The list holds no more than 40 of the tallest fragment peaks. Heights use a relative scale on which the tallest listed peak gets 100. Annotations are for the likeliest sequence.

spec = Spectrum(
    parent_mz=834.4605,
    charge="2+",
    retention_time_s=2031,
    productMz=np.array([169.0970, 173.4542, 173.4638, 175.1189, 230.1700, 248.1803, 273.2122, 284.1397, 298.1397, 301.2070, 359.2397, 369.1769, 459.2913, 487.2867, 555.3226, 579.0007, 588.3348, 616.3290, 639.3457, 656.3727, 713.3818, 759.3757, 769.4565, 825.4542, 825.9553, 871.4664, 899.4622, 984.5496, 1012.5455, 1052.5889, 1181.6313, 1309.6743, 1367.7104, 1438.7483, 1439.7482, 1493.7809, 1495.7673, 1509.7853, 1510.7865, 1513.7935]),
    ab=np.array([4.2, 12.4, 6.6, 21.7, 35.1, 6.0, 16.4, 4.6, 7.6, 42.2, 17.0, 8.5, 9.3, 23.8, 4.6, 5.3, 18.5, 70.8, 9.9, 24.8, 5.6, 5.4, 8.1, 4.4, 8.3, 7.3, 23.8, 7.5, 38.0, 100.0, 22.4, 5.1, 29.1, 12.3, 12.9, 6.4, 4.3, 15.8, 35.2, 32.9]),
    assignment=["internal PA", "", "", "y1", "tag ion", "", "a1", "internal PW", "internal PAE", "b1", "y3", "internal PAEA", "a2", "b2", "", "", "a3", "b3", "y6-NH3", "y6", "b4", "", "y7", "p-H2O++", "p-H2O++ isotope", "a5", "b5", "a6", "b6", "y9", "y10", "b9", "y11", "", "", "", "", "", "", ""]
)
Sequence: [TMT6plex]-AWEPWLPAEALR [99%]
Molecular formula: C77[13C]4H119N18[15N]O19; Backbone bonds with an ion: 8 of 11; Protein match: Sphingomyelin phosphodiesterase (SMPD1, P17405); Location: 350-361; Taxon: Homo sapiens

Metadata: Sampled organism(s): Homo sapiens. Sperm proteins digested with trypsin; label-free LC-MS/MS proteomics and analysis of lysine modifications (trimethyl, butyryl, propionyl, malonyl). Proteins were subjected to digestion with trypsin. The instrument was Orbitrap Fusion, and the fragmentation method was HCD.